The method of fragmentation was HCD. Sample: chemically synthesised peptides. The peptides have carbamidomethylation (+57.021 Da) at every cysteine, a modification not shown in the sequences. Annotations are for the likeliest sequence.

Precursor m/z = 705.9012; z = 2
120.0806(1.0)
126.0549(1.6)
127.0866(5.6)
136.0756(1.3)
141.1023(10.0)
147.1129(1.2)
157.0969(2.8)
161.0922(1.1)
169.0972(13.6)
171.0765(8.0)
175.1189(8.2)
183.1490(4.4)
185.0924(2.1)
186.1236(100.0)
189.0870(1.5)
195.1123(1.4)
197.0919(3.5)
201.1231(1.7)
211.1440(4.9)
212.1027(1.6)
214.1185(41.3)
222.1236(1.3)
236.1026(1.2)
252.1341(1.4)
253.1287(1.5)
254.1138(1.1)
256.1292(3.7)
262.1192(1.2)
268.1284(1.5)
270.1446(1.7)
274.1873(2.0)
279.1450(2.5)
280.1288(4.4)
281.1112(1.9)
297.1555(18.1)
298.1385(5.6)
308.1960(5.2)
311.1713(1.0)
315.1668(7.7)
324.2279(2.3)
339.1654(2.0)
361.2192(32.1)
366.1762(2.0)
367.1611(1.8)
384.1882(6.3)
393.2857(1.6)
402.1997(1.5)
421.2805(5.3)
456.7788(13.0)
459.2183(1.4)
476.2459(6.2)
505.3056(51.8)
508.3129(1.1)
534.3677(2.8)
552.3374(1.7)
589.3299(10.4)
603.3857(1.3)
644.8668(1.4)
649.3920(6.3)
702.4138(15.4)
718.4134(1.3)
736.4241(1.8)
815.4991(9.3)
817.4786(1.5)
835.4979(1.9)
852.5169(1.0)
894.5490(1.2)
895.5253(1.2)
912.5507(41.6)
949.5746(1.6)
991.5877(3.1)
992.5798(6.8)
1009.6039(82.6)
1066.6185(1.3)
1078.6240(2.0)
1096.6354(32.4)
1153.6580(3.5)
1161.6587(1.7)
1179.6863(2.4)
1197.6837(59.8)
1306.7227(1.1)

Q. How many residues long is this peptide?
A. It has 13 residues.

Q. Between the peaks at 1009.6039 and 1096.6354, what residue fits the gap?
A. The residue matching the gap of 87.0315 is serine (S), residue mass 87.0320.

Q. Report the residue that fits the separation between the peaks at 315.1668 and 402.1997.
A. That is a gap of 87.0329, so it matches serine (S) (residue mass 87.0320).

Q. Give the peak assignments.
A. 175.1189: y1, 274.1873: y2, 361.2192: y3, 476.2459: y4, 589.3299: y5, 702.4138: y6, 815.4991: y7, 912.5507: y8, 456.7788: y8++, 1009.6039: y9, 505.3056: y9++, 1096.6354: y10, 1197.6837: y11, 214.1185: b2, 315.1668: b3, 402.1997: b4, 459.2183: y4-NH3, 894.5490: y8-H2O, 895.5253: y8-NH3, 991.5877: y9-H2O, 992.5798: y9-NH3, 1078.6240: y10-H2O, 197.0919: b2-NH3, 297.1555: b3-H2O, 298.1385: b3-NH3, 384.1882: b4-H2O, 186.1236: a2, 157.0969: SP-CO internal, 161.0922: TS-CO internal, 171.0765: TS-H2O internal, 183.1490: PL-CO internal, 185.0924: SP internal, 189.0870: TS internal, 195.1123: PP internal, 201.1231: VT internal, 211.1440: PL internal, 308.1960: PPL internal, 324.2279: PLL internal, 421.2805: PPLL internal, 534.3677: PPLLL internal, 552.3374: PLLLD internal, 649.3920: PPLLLD internal

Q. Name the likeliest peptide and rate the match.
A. NVTSPPLLLDSVR
Certainty: 0.99

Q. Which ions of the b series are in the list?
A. b2, b3 and b4.

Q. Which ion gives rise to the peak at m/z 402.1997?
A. m/z 402.1997 is b4: the first 4 residues (NVTS), charge 1+.

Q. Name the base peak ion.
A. m/z 186.1236, ion a2, the first 2 residues (NV), charge 1+, minus CO.